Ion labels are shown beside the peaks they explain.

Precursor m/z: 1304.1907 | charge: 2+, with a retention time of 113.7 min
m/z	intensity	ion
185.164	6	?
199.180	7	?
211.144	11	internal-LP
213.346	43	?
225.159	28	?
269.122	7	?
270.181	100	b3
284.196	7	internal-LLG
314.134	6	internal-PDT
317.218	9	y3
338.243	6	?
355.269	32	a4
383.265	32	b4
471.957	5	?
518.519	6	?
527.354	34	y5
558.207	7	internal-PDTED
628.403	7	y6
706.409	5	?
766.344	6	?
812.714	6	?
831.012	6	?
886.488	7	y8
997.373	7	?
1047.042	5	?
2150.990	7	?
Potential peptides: {"GVIILPDTEDDINNIVEETPLLGK": "90%"}
Mass error: -0.9 ppm
Matched intensity: 63%
Cleavages seen: 6 of 23
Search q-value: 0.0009
Protein match: Oxysterol-binding protein homolog 3 (OSH3, P38713)
Location: 525-548
Taxon: Saccharomyces cerevisiae
Order not shown by the fragments: G1-I3, L5-V16, P20-L21, L22-K24

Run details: The sample comes from Saccharomyces cerevisiae. Recorded for this sample: medium: YPD. Protease: trypsin. The measurements were made on Q Exactive HF.